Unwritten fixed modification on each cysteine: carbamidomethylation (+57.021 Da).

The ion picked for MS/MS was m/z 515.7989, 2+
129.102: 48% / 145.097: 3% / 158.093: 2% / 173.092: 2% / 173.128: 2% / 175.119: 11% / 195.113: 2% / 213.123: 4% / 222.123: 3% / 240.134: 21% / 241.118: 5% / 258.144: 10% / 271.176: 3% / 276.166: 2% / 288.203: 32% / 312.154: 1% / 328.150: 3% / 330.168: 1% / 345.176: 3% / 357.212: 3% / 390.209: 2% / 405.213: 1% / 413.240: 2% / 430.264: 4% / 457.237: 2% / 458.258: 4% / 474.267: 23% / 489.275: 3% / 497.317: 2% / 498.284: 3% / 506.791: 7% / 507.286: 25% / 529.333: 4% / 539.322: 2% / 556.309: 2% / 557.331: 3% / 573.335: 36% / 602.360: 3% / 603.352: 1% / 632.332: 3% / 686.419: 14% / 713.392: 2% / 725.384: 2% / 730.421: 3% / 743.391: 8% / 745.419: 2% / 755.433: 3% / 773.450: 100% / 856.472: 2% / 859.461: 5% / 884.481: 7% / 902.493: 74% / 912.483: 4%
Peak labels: 773.450 [y7] | 902.493 [y8] | 573.335 [y5] | 288.203 [y2] | 507.286 [prec-NH3 2+] | 474.267 [y4] | 240.134 [b2-H2O] | 686.419 [y6] | 175.119 [y1] | 258.144 [b2] | 743.391 [b7] | 884.481 [y8-H2O] | 506.791 [prec-H2O 2+] | 241.118 [b2-NH3] | 430.264 [a4] | 458.258 [b4] | 529.333 [a5] | 755.433 [y7-H2O] | 345.176 [b3] | 271.176 [y2-NH3] | 557.331 [b5] | 328.150 [b3-NH3] | 357.212 [SIVG internal] | 158.093 [y1-NH3] | 556.309 [y5-NH3] | 539.322 [b5-H2O] | 725.384 [b7-H2O] | 856.472 [b8] | 457.237 [y4-NH3] | 312.154 [ESI-H2O internal] | 330.168 [ESI internal]
Proposed sequence: KESIVGEIR (high, 99%)
Molecular formula: C44H79N13O15; Cleavages seen: 7 of 8; Protein: Protein ITPRID2 (ITPRID2, P28290); Order not fixed by the main ion series: G6-E7

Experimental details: The sample comes from Homo sapiens. Peptides were fragmented with HCD.